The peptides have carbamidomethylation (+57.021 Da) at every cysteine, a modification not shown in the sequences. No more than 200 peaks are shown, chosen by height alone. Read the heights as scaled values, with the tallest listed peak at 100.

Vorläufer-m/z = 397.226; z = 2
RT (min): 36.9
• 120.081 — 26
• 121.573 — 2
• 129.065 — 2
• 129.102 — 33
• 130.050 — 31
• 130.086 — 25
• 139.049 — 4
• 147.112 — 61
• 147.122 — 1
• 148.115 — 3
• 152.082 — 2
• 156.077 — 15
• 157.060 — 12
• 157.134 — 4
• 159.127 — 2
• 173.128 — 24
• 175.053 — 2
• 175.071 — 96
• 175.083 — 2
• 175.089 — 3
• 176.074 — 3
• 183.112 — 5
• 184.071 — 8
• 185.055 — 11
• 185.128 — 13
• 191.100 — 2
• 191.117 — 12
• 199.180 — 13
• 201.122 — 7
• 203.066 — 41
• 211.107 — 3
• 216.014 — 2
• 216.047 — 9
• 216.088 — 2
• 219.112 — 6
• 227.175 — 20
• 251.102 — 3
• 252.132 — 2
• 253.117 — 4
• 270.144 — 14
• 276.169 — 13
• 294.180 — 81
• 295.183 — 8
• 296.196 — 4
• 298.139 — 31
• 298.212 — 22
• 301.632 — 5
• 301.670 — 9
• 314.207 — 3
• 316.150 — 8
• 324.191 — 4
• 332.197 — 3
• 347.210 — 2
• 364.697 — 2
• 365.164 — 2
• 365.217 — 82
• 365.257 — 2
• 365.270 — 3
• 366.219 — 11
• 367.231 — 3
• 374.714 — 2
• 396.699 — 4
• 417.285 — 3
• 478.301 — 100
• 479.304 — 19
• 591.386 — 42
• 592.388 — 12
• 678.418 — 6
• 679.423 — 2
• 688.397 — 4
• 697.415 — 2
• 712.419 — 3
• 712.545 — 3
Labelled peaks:
* 147.112 = y1 +K
* 294.180 = y2 +F
* 365.217 = y3 +A
* 478.301 = y4 +L
* 591.386 = y5 +L
* 296.196 = y5++
* 678.418 = y6 +S
* 203.066 = b2 +DS
* 316.150 = b3 +L
* 129.102 = y1-H2O
* 130.086 = y1-NH3
* 276.169 = y2-H2O
* 347.210 = y3-H2O
* 185.055 = b2-H2O
* 298.139 = b3-H2O
* 175.071 = a2
* 157.134 = internal LA-CO
* 173.128 = internal SL-CO
* 183.112 = internal SL-H2O
* 185.128 = internal LA
* 191.117 = internal AF-CO
* 199.180 = internal LL-CO
* 201.122 = internal SL
* 219.112 = internal AF
* 227.175 = internal LL
* 298.212 = internal LLA
* 314.207 = internal SLL
* 332.197 = internal LAF
* 120.081 = imm F
* 148.115 = y1 M+1
* 176.074 = a2 M+1
* 295.183 = y2 M+1
* 366.219 = y3 M+1
* 479.304 = y4 M+1
* 592.388 = y5 M+1
* 679.423 = y6 M+1
Peptide matches:
- DSLLAFK | high
Modifications: none
Theoretical neutral mass: 792.4382 Da
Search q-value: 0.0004
Neutral mass: 792.437 Da
Order taken from the database: none

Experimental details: Organism: Mus musculus. Experimental condition: material: prostate tissue small extracellular vesicles; extract: ultracentrifugation with iodixanol density cushion. The digesting enzyme was trypsin. Acquisition details: instrument Q Exactive HF, fragmentation HCD.